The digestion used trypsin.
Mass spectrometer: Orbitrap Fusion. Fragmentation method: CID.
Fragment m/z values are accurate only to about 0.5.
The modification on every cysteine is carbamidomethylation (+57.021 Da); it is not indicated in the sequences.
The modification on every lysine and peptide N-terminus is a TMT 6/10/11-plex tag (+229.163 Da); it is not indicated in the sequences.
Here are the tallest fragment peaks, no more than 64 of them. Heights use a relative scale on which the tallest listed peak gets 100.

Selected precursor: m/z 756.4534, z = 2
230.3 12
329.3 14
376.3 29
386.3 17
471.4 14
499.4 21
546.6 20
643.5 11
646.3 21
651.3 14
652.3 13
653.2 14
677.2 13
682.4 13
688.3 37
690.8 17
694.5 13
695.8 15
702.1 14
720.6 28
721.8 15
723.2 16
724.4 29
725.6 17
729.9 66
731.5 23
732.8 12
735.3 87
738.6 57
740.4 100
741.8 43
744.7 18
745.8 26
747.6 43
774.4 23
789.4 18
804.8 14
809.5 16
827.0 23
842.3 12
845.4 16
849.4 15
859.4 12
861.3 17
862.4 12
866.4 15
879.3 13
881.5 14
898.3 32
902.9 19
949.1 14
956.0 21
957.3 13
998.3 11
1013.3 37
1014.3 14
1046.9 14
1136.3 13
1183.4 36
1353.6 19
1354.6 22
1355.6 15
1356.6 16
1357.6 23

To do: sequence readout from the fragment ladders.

In neutral form, the 2+ precursor at m/z 756.4534 has a mass of 1510.892 Da.

y ladder, starting at 19.018 for water plus a proton, read from the C-terminus:
y1 376.3: +357.3 = K(+229.16)
y3 651.3: +275.0 = a gap consistent with C(+57.02) + D, or F + Q, or M(+15.99) + Q
y4 738.6: +87.3 = S
y5 866.4: +127.8 = Q
y6 1013.3: +146.9 = F
y8 1183.4: +170.1 = a gap consistent with A + V, or G + L/I
What is left from the last y ion to MH+: 328.5 = V with the terminal +229.16

The b-ion series, read from the N-terminus, with a start of 1.007 (one proton):
b1 329.3: +328.3 = V with the terminal +229.16
b2 386.3: +57.0 = G
b3 499.4: +113.1 = L/I
b4 646.3: +146.9 = F
b5 774.4: +128.1 = Q
b6 861.3: +86.9 = S
From the last b ion to the whole peptide (MH+ - H2O): 632.6 = an unread stretch

From these steps alone: VGLFQS<275.0>K. I and L are not distinguished.

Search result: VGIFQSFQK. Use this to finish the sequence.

FQ accounts for the 275.0 gap (calc. 275.127).
The peptide's calculated mass is 1510.891 Da.

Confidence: confident
Assignments:
b1	329.3
y1	376.3
b2	386.3
a3	471.4
b3	499.4
b4	646.3
y3	651.3
y4	738.6
precursor-H2O++	747.6
b5	774.4
y5-NH3	849.4
b6	861.3
b6 isotope	862.4
y5	866.4
y6	1013.3
y6 isotope	1014.3
y8	1183.4